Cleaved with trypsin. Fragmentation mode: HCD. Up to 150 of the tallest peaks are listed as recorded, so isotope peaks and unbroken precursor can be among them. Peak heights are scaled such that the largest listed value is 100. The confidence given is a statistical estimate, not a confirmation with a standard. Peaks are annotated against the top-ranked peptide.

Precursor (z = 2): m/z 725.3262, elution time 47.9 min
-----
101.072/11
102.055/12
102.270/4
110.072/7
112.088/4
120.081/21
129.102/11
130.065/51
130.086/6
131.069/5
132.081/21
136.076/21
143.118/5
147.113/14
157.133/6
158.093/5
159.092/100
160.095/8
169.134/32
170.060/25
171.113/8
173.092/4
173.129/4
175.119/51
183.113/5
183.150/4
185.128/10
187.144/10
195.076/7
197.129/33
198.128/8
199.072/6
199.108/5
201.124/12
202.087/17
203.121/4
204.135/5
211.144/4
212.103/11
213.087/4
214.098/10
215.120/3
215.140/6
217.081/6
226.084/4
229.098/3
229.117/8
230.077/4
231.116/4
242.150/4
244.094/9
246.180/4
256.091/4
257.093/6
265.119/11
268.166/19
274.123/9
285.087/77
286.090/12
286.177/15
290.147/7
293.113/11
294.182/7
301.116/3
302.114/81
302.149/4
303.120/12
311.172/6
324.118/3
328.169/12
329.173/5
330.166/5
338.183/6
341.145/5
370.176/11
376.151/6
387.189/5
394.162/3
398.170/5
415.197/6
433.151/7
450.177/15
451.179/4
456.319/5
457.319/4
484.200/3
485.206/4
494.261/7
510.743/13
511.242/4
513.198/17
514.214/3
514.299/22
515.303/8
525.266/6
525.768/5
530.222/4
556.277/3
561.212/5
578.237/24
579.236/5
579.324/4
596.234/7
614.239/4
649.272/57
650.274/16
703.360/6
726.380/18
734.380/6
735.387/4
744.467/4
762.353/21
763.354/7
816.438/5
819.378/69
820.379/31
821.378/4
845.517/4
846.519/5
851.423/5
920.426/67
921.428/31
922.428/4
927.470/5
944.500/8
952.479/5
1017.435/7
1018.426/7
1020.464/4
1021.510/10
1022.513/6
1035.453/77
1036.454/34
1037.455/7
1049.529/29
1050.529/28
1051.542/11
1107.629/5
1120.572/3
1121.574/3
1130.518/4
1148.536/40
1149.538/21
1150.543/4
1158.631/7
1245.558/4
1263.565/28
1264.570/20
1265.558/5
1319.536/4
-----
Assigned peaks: 175.119 (y1) | 290.147 (y2) | 450.177 (y3) | 578.237 (y4) | 649.272 (y5) | 762.353 (y6) | 819.378 (y7) | 920.426 (y8) | 1035.453 (y9) | 1148.536 (y10) | 1263.565 (y11) | 302.114 (b2) | 415.197 (b3) | 530.222 (b4) | 158.093 (y1-17) | 433.151 (y3-17) | 561.212 (y4-17) | 1017.435 (y9-18) | 1018.426 (y9-17) | 1130.518 (y10-18) | 1245.558 (y11-18) | 143.118 (internal GL-28) | 157.133 (internal LA-28) | 171.113 (internal GL) | 185.128 (internal LA) | 199.072 (internal DT-18) | 201.124 (internal DI-28) | 217.081 (internal DT) | 229.117 (internal DI) | 242.150 (internal GLA) | 330.166 (internal IDT) | 387.189 (internal IDTG) | 101.072 (imm(Q)) | 112.088 (imm(R-17)) | 159.092 (imm(W)) | 160.095 (imm(W) 13C) | 303.120 (b2 13C) | 451.179 (y3 13C) | 579.236 (y4 13C) | 650.274 (y5 13C) | 763.354 (y6 13C) | 820.379 (y7 13C) | 821.378 (y7 13C2) | 921.428 (y8 13C) | 922.428 (y8 13C2) | 1036.454 (y9 13C) | 1037.455 (y9 13C2) | 1149.538 (y10 13C) | 1150.543 (y10 13C2) | 1264.570 (y11 13C)
Best hit: WDIDTGLAQC(+57.02)DR
Reliability: near certain
PTMs: carbamidomethylation on C10; Calculated monoisotopic mass: 1448.6354 Da; Mass error: +1.7 ppm; Intensity explained: 51%; Measured neutral mass: 1448.638 Da